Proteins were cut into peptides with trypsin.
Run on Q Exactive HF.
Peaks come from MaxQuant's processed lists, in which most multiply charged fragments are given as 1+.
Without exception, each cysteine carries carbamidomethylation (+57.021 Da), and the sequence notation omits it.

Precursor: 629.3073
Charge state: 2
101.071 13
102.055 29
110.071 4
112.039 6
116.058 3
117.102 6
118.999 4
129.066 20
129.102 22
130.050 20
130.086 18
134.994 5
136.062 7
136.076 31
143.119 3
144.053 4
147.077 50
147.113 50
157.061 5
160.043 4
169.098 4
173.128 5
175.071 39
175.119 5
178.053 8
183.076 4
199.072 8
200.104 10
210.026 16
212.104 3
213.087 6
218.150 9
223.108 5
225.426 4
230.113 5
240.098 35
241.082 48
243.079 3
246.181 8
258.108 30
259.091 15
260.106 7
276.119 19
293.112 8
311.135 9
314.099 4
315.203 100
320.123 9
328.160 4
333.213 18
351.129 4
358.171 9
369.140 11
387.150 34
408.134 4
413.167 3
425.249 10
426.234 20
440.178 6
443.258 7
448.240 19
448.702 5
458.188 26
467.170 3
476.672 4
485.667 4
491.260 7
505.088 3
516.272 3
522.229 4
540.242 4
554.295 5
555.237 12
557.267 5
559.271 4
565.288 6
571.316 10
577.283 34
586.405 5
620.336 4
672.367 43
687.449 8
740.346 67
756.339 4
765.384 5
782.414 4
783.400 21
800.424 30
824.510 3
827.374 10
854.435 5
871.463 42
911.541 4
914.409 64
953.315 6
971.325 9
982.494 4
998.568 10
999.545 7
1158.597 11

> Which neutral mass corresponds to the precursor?
1256.600 Da, which is the difference m/z − 1.00728 multiplied by 2.

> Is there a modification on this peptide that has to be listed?
Yes. The peptide carries the following: acetylation on the N-terminus.

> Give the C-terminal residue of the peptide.
K, that is, lysine.

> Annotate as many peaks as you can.
101.071 -> Imm-Q, 102.055 -> a1, 129.102 -> y1-H2O, 130.050 -> b1, 130.086 -> y1-NH3, 147.113 -> y1, 169.098 -> PA internal, 200.104 -> QA internal, 212.104 -> QT-H2O internal, 218.150 -> y2, 230.113 -> QT internal, 240.098 -> EQ-H2O internal, 241.082 -> b2-H2O, 258.108 -> EQ internal, 259.091 -> b2, 315.203 -> y3, 328.160 -> QAQ internal, 358.171 -> QTQ internal, 369.140 -> b3-H2O, 387.150 -> b3, 425.249 -> y4-H2O, 426.234 -> y4-NH3, 440.178 -> b4-H2O, 443.258 -> y4, 458.188 -> b4, 491.260 -> y9-H2O^2+, 554.295 -> y5-NH3, 571.316 -> y5, 672.367 -> y6, 782.414 -> y7-H2O, 783.400 -> y7-NH3, 800.424 -> y7, 854.435 -> y8-NH3, 871.463 -> y8, 982.494 -> y9-NH3

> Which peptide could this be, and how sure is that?
(+42.01)-SEQAQTQQPAK
Certainty: 99%

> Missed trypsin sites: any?
No site was missed.

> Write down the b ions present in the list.
b1, b2, b3 and b4.

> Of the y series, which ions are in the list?
y1, y2, y3, y4, y5, y6, y7 and y8.

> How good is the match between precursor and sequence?
The error is +0.3 ppm, given a calculated m/z of 629.3071.